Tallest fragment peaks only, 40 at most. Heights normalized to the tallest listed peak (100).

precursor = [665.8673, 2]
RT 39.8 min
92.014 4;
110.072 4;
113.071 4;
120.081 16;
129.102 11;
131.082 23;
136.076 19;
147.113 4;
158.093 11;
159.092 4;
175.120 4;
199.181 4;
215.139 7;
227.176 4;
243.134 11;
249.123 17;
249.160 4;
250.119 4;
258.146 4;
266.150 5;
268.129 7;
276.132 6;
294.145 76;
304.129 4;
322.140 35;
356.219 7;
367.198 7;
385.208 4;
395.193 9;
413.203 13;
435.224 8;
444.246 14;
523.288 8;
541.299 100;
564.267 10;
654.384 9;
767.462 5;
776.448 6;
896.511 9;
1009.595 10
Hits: {"[Carbamidomethyl]-TYIELLPPAEK": "favoured"}
Observed mass: 1329.720 Da
Peaks accounted for:
129.102 y(1)-H2O
131.082 a(1)
136.076 imm. Y
147.113 y(1)
199.181 internal LL-CO
215.139 internal IE-CO
227.176 internal LL
243.134 internal IE
258.146 y(2)-H2O
266.150 internal PPA
294.145 a(2)
304.129 b(2)-H2O
322.140 b(2)
356.219 internal IEL
395.193 internal PPAE
435.224 b(3)
444.246 y(4)
523.288 y(5)-H2O
541.299 y(5)
564.267 b(4)
654.384 y(6)
767.462 y(7)
896.511 y(8)
1009.595 y(9)

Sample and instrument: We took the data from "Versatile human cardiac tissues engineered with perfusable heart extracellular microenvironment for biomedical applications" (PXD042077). Sample from Sus scrofa domesticus. The peptides result from digestion with trypsin. MS2 spectra: HCD, acquired on Q Exactive HF.